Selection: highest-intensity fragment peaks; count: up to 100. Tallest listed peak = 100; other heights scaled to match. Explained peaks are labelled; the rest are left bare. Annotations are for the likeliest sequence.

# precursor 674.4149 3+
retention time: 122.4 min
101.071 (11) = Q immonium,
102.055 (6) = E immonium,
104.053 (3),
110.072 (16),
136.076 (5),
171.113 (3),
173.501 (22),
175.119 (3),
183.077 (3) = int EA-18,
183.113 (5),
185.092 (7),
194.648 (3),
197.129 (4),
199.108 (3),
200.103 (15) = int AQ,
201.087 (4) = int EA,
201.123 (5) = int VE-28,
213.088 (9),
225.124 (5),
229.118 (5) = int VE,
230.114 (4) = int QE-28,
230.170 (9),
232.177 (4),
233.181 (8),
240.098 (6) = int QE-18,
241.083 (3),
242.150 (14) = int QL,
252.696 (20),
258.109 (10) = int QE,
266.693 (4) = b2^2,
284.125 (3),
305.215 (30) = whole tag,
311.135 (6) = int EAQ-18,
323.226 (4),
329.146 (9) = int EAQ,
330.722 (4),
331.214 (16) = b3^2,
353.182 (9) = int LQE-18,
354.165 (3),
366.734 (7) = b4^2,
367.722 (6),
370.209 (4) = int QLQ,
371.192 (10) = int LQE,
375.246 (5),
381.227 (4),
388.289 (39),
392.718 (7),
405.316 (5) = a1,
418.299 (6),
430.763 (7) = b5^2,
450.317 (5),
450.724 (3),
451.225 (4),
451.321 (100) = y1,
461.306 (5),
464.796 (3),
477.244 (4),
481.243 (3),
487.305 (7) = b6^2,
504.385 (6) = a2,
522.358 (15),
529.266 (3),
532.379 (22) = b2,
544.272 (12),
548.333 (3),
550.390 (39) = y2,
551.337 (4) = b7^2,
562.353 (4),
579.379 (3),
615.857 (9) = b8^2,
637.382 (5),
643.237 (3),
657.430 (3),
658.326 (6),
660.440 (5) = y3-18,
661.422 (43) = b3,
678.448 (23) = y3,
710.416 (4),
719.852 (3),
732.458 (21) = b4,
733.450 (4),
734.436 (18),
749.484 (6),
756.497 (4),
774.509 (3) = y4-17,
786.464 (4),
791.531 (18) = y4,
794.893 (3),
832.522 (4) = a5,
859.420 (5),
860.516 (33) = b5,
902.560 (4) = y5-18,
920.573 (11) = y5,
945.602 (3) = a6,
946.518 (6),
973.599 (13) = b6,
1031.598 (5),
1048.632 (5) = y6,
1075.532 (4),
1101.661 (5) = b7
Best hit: K[+304.2071]VEAQLQELQVK[+304.2071], firm
Modifications: a TMTpro tag on K1 and a TMTpro tag on K12
Mass error: +2.5 ppm
Bonds covered: 10 of 11
Source protein: Myosin-9 (Myh9, Q8VDD5)
Taxon: Mus musculus
Observed mass: 2020.223 Da
Order taken from the database: K1-V2

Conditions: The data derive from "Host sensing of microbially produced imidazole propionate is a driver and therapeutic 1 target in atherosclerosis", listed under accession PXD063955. The sample was obtained from Mus musculus. Proteins were proteolysed with trypsin. The spectra come from Orbitrap Fusion, and fragmentation was by HCD.